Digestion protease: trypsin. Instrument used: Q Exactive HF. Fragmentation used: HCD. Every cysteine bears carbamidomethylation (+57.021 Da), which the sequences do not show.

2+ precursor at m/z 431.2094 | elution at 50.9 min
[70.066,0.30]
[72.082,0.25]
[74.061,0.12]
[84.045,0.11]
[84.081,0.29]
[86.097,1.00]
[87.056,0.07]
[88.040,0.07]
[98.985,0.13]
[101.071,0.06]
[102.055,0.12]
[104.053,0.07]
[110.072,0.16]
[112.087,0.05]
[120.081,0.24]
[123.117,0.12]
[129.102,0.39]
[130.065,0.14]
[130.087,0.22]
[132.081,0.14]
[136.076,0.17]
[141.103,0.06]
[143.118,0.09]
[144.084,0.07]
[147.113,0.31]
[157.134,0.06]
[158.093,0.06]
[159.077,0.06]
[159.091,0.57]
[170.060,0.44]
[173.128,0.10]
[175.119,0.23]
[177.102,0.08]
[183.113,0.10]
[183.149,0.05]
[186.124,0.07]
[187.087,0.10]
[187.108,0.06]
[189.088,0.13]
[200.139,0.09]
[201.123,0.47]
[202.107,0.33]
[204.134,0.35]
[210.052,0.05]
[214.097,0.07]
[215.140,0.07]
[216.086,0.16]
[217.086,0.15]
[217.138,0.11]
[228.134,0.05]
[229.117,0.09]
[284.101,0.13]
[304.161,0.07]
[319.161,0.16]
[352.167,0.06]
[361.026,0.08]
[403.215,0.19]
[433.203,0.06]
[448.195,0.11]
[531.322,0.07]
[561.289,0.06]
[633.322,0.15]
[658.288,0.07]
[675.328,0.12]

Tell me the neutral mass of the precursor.
From (m/z − 1.00728) × 2 we get 860.404 Da.

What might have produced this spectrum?
WNIEDGK [99%]

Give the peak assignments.
ion	m/z
Imm-L/I	86.10
Imm-W	159.09
y1-18	129.10
y2	204.13
y1	147.11
Imm-K-17	84.08
y1-17	130.09
y3	319.16
b2-17	284.10
Imm-E	102.06
y6	675.33
Imm-E-18	84.05
Imm-N	87.06
b5	658.29
Imm-D	88.04
y2-18	186.12
y2-17	187.11
y5	561.29

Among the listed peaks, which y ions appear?
y1, y2, y3, y5 and y6.

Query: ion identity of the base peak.
The signal at m/z 86.097 corresponds to Imm-L/I, namely the immonium ion of leucine or isoleucine.